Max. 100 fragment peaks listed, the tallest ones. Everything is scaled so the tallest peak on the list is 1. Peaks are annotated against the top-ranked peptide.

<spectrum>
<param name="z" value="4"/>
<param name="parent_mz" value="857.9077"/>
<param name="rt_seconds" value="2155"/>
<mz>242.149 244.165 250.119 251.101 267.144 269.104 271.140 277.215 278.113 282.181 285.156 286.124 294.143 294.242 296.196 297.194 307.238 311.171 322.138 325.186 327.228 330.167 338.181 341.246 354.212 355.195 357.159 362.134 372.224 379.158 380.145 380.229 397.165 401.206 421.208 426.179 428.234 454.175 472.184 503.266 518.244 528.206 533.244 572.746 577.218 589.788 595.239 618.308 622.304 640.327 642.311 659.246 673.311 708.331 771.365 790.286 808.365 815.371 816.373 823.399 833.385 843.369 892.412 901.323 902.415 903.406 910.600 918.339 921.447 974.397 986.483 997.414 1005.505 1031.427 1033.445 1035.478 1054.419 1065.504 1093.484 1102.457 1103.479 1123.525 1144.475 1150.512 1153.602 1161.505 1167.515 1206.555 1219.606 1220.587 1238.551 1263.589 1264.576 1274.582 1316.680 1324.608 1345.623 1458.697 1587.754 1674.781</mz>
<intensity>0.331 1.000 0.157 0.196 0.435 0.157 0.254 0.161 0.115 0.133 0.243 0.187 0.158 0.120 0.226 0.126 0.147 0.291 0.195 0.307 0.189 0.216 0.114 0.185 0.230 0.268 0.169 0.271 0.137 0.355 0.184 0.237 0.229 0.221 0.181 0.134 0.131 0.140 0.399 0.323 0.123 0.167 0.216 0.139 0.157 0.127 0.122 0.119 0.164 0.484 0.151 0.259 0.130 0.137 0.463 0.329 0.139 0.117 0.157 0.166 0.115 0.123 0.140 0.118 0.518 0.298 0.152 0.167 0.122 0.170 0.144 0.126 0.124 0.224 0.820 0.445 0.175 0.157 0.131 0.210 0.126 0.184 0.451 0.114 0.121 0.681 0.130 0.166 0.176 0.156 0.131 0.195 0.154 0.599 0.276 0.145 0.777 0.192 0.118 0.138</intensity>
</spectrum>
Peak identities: y_2 244.17, PGM internal 286.12, a_4 297.19, b_4 325.19, SEI internal 330.17, y_3-H2O 354.21, y_3-NH3 355.20, MQP internal 357.16, YSE-H2O internal 362.13, y_3 372.22, SQY internal 379.16, YSE internal 380.15, HMQ internal 397.17, SEIA internal 401.21, PGMAD internal 472.18, y_4 503.27, MHMQ internal 528.21, y_9-NH3++ 572.75, y_5 640.33, y_11++ 673.31, y_6 771.37, y_7 902.42, b_10 986.48, y_8 1033.45, y_26+++ 1035.48, y_9-NH3 1144.48, y_9 1161.51, b_12 1263.59, y_10 1274.58, y_11 1345.62, y_12 1458.70, y_13 1587.75, y_14 1674.78
Ranked matches:
* LGPGMADICKNYISQYSEIAIQMMMHMQPK | 99%
Monoisotopic mass: 3427.5929 Da; Mass error: +2.6 ppm; Share of listed intensity explained: 49%; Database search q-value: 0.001; Protein match: Prosaposin (PSAP, P07602); Taxon: Homo sapiens

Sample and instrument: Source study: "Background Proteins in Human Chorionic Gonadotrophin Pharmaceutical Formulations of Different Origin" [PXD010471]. Sample: Homo sapiens. Digestion of the proteins employed trypsin. Instrument: Q Exactive, HCD.